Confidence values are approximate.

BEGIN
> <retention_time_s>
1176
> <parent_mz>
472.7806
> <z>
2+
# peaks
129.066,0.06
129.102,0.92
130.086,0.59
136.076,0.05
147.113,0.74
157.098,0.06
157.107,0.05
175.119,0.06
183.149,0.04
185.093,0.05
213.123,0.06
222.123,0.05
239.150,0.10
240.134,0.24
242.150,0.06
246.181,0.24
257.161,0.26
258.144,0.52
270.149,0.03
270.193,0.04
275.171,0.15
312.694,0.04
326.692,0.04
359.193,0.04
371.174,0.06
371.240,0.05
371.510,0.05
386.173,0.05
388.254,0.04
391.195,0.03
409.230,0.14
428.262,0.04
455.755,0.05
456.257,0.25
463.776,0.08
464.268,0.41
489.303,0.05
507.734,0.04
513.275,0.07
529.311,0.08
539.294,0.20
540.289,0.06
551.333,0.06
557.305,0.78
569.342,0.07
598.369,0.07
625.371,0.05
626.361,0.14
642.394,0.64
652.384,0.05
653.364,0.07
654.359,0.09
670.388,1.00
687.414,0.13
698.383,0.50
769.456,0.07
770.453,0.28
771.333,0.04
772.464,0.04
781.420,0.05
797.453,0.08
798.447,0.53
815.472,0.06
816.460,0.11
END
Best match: RLGETLQK
Confidence: very high
Modifications: none; Elemental formula: C40H73N13O13; Error: +1.7 ppm; Cleavages seen: 5 of 7; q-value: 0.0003; Protein match: protein-ribulosamine 3-kinase (FN3KRP, Q0P592); Protein's organism: Bos taurus; Measured neutral mass: 943.547 Da; Order not fixed by the main ion series: R1-L2, G3-E4
Peak identities:
147.113	y(1)
275.171	y(2)
388.254	y(3)
489.303	y(4)
270.193	b(2)
456.257	b(4)
557.305	b(5)
670.388	b(6)
798.447	b(7)
129.102	y(1)-H2O
130.086	y(1)-NH3
257.161	y(2)-H2O
258.144	y(2)-NH3
539.294	b(5)-H2O
270.149	b(5)-H2O²⁺
652.384	b(6)-H2O
653.364	b(6)-NH3
326.692	b(6)-H2O²⁺
781.420	b(7)-NH3
428.262	a(4)
529.311	a(5)
642.394	a(6)
770.453	a(7)
463.776	p-H2O²⁺
464.268	p-NH3²⁺
242.150	LQ internal

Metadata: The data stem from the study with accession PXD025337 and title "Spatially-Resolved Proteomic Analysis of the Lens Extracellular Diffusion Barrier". The sample was sourced from Bos taurus. Sample conditions: material: lens cortex (laser capture microdissected). The protease used was trypsin. Mass spectrometer Q Exactive Plus, fragmentation HCD.